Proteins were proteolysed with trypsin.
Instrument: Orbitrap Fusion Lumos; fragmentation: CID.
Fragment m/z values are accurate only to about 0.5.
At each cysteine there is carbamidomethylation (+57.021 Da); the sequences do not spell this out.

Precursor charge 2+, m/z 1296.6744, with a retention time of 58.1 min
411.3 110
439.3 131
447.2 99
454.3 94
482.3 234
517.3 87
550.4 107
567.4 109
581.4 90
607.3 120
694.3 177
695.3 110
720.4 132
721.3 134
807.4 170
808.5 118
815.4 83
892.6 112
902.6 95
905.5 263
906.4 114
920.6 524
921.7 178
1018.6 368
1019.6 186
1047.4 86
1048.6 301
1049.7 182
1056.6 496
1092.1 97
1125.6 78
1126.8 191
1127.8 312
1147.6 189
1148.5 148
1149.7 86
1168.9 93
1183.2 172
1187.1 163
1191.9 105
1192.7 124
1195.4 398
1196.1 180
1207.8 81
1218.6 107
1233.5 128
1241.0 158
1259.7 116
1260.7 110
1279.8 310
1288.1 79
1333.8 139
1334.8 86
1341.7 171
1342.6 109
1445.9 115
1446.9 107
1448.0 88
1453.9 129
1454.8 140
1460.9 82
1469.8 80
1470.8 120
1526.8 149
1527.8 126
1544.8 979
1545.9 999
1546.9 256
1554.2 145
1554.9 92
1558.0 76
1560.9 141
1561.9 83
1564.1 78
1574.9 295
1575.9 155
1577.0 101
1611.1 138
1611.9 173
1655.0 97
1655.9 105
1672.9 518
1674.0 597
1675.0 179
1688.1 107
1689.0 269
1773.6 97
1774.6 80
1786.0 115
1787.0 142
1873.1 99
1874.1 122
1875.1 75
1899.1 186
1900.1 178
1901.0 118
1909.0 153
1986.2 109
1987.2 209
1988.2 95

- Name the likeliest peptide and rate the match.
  {"LPEAAPDLIKPNSVELGQLCGADGK": "99%"}

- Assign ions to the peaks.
  b4 411.3 | y5 447.2 | a5 454.3 | b5 482.3 | y6 607.3 | b7 694.3 | y7 720.4 | b8 807.4 | a9 892.6 | b9-18 902.6 | y9 905.5 | y9+i 906.4 | b9 920.6 | b9+i 921.7 | y10 1018.6 | y10+i 1019.6 | b10 1048.6 | b10+i 1049.7 | y11 1147.6 | y11+i 1148.5 | b23(2+) 1195.4 | b12 1259.7 | b12+i 1260.7 | y13 1333.8 | y13+i 1334.8 | b14 1445.9 | b14+i 1446.9 | y15-18 1526.8 | y15 1544.8 | y15+i 1545.9 | b15-17 1558.0 | b15 1574.9 | b15+i 1575.9 | y16 1672.9 | y16+i 1674.0 | b16 1688.1 | y17 1786.0 | y17+i 1787.0 | b18 1873.1 | b18+i 1874.1 | y18 1899.1 | y18+i 1900.1 | b19 1986.2

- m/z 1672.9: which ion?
  Ion: y16. m/z: 1672.9. Corresponds to the last 16 residues (KPNSVELGQLCGADGK), charge 1+.

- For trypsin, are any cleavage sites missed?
  None were missed.

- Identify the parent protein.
  1-phosphofructokinase (L860_08820, A0A9X5R0Q5), residues 176 to 200 (shared; other genes: 1).

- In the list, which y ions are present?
  y5, y6, y7, y9, y10, y11, y13, y15, y16, y17 and y18.